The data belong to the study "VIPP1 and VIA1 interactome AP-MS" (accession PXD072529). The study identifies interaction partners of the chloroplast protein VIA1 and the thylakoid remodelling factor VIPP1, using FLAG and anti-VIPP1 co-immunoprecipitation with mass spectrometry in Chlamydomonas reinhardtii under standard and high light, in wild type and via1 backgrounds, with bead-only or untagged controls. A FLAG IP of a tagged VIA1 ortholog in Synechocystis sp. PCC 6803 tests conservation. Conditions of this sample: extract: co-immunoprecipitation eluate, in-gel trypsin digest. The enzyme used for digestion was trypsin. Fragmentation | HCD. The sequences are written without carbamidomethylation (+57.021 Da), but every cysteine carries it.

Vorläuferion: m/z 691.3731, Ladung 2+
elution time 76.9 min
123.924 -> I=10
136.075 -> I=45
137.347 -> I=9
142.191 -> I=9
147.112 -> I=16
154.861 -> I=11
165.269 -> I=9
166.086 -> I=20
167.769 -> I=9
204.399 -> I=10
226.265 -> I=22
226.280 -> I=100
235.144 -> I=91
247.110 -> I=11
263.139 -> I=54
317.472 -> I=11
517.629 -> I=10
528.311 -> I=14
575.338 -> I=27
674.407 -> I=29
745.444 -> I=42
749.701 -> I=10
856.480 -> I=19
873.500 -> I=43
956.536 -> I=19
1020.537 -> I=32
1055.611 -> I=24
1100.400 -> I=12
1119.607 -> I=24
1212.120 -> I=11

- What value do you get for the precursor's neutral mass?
  1380.732 Da, where the mass equals 2 times (m/z − 1.00728).

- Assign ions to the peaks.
  * 136.075 = immonium Y
* 147.112 = y1
* 235.144 = a2
* 247.110 = VM[+15.9949] internal
* 263.139 = b2
* 575.338 = y5
* 674.407 = y6
* 745.444 = y7
* 856.480 = y8-17
* 873.500 = y8
* 956.536 = y9-64
* 1020.537 = y9
* 1055.611 = y10-64
* 1119.607 = y10

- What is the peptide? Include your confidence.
  YVVM[+15.9949]QAVSELVK
Confidence: 0.99